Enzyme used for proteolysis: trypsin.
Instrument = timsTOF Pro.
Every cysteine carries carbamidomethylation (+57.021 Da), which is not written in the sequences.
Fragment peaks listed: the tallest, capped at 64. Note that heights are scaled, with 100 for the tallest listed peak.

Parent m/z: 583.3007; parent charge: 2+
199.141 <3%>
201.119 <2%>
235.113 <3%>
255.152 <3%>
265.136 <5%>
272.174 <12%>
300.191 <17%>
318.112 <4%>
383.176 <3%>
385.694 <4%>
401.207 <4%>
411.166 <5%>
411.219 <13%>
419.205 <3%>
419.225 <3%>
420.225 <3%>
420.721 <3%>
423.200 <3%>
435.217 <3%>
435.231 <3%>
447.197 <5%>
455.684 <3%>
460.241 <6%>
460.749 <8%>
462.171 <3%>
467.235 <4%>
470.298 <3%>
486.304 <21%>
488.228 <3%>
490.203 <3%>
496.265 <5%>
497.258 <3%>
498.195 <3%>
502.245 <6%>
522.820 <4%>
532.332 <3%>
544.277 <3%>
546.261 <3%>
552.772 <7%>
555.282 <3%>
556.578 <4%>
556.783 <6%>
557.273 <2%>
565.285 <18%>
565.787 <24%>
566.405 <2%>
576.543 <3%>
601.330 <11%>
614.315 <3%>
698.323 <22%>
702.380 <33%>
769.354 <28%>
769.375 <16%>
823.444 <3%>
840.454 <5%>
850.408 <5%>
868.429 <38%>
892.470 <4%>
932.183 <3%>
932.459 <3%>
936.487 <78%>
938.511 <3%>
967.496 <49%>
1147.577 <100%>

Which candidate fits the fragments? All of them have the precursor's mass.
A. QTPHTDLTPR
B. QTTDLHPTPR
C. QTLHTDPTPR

A
Matches (b and y ions) = 6 for A, 2 for B and 2 for C.

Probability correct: 0.99
Peaks accounted for: 936.49 (y8), 702.38 (y6), 486.30 (y4), 411.22 (y7-18^2+), 272.17 (y2), 601.33 (y5), 460.24 (y8-17^2+), 447.20 (b4-17), 420.23 (y7^2+)